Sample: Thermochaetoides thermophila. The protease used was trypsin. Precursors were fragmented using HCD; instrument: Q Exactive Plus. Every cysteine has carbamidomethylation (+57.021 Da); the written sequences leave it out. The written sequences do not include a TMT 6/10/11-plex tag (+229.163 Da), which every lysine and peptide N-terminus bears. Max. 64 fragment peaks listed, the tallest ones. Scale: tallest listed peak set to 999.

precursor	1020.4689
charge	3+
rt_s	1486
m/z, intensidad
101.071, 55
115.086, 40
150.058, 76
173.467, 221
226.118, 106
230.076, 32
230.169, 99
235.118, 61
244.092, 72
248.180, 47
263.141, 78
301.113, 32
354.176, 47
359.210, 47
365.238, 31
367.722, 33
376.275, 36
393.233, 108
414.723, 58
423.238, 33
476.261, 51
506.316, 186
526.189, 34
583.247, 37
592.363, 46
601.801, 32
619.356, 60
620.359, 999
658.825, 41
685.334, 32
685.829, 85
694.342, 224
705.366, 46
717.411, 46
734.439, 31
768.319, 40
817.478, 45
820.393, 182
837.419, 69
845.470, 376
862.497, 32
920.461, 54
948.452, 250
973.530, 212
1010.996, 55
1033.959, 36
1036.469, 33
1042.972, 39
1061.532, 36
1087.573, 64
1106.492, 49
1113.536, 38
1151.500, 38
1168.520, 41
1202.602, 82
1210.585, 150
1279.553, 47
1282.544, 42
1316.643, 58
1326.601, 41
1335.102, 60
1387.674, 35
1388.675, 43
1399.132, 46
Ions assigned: {"y1 +M": 150.058, "y2 +I": 263.141, "y10": 1113.536, "y11 +P": 1210.585, "b1 +Y": 393.233, "b2 +L": 506.316, "b3 +N": 620.359, "b4 +P": 717.411, "b5 +Q": 845.470, "b6 +Q": 973.530, "b7 +N": 1087.573, "b8 +D": 1202.602, "b9 +N": 1316.643, "b10 +A": 1387.674, "b18++": 1106.492, "b22++": 1335.102, "b23++ +Q": 1399.132, "b16-NH3++": 1033.959, "b22-NH3++": 1326.601, "a1": 365.238, "a3": 592.363, "a5": 817.478, "int. PQ": 226.118, "int. ND": 230.076, "int. PH": 235.118, "int. QD": 244.092, "int. DNA": 301.113, "int. PQQ": 354.176, "int. PHAGL": 476.261, "int. PQQND": 583.247, "imm(Q)": 101.071, "intact tag": 230.169, "b10 M+1": 1388.675}
Best hit: YLNPQQNDNAMDTDPHAGLTQDQIM [0.99]
Elemental formula: C125[13C]4H200N35[15N]O46S2
Calculated mass: 3058.3963 Da
Cleavages seen: 16 of 24
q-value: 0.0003
Neutral mass: 3058.385 Da